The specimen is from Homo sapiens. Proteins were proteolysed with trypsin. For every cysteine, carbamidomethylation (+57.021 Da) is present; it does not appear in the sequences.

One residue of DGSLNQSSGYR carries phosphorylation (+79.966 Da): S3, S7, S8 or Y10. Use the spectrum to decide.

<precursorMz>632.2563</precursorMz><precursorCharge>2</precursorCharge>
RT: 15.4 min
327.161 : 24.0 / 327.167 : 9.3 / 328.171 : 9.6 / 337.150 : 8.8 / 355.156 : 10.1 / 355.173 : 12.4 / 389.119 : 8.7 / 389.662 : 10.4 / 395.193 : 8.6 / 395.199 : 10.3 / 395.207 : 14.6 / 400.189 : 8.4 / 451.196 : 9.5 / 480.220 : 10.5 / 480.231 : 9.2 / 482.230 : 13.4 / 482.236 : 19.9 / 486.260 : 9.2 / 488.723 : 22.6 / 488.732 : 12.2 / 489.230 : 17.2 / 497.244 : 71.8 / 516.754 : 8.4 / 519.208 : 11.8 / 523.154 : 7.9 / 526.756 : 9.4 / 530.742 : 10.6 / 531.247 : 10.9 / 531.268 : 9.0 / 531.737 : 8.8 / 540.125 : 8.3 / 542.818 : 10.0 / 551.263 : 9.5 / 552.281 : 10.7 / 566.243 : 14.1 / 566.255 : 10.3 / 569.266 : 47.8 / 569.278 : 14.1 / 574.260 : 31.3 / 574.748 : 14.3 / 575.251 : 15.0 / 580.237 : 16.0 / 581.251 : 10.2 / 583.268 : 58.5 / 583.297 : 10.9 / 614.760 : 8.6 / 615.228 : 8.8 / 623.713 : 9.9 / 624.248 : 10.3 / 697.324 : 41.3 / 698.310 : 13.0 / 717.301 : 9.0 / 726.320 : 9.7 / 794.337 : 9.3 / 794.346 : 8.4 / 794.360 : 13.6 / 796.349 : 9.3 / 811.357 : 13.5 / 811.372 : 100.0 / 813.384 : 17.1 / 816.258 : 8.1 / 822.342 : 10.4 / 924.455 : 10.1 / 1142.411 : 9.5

Localization to S3 is in line with y5 at 569.266, y6 at 697.324 and y7 at 811.372; localization to S7 is not. Evidence: y5 at 569.266, y6 at 697.324 and y7 at 811.372. Fits S3. Does not fit S8. The site that agrees with y5 at 569.266, y6 at 697.324 and y7 at 811.372 is S3 and not Y10. site: S3 | peptide: DGS(ph)LNQSSGYR.

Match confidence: 0.99
Identified fragments: b4-H3PO4 (355.16), y3 (395.21), y4 (482.24), y9-H3PO4^2+ (497.24), y5-H2O (551.26), y5 (569.27), y10^2+ (574.75), y10^2+ 13C (575.25), parent-H3PO4^2+ (583.27), y6 (697.32), y7-NH3 (794.35), y7 (811.37), y8 (924.46)